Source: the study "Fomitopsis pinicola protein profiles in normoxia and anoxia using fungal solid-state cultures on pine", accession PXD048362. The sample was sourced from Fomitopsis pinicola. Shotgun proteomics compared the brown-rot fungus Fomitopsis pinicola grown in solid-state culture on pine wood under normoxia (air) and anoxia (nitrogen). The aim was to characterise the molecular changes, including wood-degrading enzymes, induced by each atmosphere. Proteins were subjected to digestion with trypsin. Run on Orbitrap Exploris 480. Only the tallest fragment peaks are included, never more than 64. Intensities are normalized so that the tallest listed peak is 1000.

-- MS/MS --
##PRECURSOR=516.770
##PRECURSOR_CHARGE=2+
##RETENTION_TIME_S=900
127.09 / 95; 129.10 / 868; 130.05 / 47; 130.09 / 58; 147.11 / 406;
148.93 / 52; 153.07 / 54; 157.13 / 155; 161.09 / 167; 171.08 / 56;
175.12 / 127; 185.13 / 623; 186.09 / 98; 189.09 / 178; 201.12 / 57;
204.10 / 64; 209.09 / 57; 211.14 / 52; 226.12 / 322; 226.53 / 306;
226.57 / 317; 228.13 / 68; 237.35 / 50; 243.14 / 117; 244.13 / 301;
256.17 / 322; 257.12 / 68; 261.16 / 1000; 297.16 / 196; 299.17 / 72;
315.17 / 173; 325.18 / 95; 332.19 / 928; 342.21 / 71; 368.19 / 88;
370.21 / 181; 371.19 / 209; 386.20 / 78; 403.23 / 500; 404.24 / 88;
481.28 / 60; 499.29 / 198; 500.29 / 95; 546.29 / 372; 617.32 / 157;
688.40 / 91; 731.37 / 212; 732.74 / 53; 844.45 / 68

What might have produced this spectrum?
- TSINAPGASSK 99%

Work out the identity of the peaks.
y1-H2O: 129.10
y1-NH3: 130.09
y1: 147.11
a2: 161.09
b2-H2O: 171.08
b2: 189.09
y6: 546.29
y7: 617.32
y8: 731.37
y9: 844.45

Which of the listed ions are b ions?
b2.